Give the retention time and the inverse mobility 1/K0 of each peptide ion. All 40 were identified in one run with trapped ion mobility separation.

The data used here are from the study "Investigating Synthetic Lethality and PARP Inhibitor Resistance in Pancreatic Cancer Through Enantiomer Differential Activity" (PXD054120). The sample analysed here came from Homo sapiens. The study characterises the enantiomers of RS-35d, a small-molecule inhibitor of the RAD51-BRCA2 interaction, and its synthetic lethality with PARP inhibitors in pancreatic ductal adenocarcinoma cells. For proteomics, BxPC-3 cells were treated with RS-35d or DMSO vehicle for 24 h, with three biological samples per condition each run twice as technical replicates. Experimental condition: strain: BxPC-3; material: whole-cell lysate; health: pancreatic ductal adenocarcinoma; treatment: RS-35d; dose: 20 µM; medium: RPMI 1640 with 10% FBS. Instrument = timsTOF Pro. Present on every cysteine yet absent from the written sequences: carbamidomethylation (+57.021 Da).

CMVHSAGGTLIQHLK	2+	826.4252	24.2	1.137
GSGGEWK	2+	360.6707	8.5	0.694
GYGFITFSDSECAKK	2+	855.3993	32.7	1.135
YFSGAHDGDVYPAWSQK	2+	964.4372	29.9	1.128
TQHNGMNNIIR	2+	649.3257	16.7	0.941
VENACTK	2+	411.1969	6.8	0.765
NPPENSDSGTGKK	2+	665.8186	6.8	0.919
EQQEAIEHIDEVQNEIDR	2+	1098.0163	32.8	1.196
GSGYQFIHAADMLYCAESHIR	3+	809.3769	43.7	1.063
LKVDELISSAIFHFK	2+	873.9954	49.0	1.162
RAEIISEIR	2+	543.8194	22.2	0.906
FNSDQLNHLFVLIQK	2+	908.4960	47.1	1.187
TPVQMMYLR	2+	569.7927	33.7	0.900
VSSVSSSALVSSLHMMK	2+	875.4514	36.2	1.225
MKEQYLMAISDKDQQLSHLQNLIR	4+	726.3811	40.3	0.993
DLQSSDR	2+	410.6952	8.9	0.767
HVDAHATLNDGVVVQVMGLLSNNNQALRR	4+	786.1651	47.3	1.080
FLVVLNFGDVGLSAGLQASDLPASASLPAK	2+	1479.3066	58.9	1.398
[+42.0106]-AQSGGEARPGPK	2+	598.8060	13.1	0.914
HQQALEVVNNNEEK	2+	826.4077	17.5	1.043
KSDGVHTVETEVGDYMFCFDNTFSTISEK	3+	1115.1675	51.9	1.072
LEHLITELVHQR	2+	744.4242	30.1	1.059
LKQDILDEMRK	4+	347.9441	24.4	0.705
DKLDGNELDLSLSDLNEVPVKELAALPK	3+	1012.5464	52.9	1.081
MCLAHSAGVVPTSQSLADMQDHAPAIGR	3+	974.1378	35.4	1.201
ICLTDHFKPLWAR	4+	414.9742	37.1	0.759
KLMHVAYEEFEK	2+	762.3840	24.7	1.035
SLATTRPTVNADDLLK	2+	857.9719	32.1	1.139
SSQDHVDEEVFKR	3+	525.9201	18.7	0.784
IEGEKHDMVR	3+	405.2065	7.9	0.747
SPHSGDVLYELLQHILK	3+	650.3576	55.8	0.937
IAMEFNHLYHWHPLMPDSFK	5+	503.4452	42.1	0.845
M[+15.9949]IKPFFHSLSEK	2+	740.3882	25.1	1.025
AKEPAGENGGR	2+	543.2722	6.3	0.847
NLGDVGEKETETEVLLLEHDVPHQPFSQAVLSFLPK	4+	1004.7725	56.3	1.133
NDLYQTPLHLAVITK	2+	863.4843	39.2	1.155
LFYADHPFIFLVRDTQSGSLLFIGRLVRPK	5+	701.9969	54.3	0.951
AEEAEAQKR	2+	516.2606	6.0	0.810
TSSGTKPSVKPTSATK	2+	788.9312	7.4	1.026
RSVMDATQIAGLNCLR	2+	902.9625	36.5	1.115